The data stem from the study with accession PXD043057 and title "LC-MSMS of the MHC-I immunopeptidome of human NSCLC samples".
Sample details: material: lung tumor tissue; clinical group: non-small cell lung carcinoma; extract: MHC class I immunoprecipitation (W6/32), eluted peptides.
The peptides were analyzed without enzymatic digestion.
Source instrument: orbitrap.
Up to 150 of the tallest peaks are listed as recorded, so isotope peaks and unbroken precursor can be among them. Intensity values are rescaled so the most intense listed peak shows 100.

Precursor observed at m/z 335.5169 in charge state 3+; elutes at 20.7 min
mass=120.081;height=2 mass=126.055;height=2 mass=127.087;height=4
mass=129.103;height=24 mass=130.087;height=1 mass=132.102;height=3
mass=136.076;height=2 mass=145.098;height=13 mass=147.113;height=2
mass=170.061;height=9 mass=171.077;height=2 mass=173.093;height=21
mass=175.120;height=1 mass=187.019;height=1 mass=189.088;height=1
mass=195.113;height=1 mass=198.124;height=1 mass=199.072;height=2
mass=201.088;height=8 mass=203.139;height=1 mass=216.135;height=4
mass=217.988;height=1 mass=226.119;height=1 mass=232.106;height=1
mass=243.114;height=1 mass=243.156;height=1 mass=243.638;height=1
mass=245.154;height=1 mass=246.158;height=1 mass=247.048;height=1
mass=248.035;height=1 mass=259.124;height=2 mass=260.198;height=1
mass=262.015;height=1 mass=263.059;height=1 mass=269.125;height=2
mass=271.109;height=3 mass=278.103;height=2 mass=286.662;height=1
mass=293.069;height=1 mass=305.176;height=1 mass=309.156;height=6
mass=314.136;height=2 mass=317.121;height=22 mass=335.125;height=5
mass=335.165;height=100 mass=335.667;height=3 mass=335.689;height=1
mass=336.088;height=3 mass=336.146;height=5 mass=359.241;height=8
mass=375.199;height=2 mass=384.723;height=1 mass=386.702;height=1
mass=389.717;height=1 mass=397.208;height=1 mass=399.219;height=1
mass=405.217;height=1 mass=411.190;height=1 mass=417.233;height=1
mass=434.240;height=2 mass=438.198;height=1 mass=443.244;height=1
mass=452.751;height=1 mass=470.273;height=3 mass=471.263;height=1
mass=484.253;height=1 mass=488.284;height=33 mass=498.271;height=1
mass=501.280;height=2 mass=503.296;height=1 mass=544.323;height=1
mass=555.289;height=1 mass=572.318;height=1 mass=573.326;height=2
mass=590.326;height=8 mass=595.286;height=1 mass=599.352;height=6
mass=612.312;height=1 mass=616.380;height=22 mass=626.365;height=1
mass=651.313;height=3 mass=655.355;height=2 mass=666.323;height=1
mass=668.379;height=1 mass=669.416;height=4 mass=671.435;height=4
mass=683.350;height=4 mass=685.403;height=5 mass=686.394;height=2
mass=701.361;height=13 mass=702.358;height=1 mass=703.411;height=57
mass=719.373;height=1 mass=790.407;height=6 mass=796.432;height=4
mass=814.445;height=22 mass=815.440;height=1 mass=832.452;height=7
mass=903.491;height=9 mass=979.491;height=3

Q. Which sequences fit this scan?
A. TAESKERAL
Probability correct: 99%
Also possible: nothing close

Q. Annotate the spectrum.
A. 132.102 (y1), 145.098 (a2), 173.093 (b2), 198.124 (internal-SK-H2O), 201.088 (internal-AE), 203.139 (y2), 216.135 (internal-SK), 359.241 (y3), 443.244 (y8-H2O++), 470.273 (y4-H2O), 488.284 (y4), 501.280 (internal-SKER), 599.352 (y5-NH3), 616.380 (y5), 685.403 (y6-H2O), 703.411 (y6), 814.445 (y7-H2O), 832.452 (y7), 903.491 (y8)

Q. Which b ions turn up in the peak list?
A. b2.

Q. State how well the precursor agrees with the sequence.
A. m/z calculated: 335.5172. Resulting error: -0.9 ppm.

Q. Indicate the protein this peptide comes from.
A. Transforming acidic coiled-coil-containing protein 3 (TACC3, Q9Y6A5), residues 483 to 491.

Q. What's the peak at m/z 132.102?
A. The signal at m/z 132.102 is annotated y1: the last residue (L), charge 1+.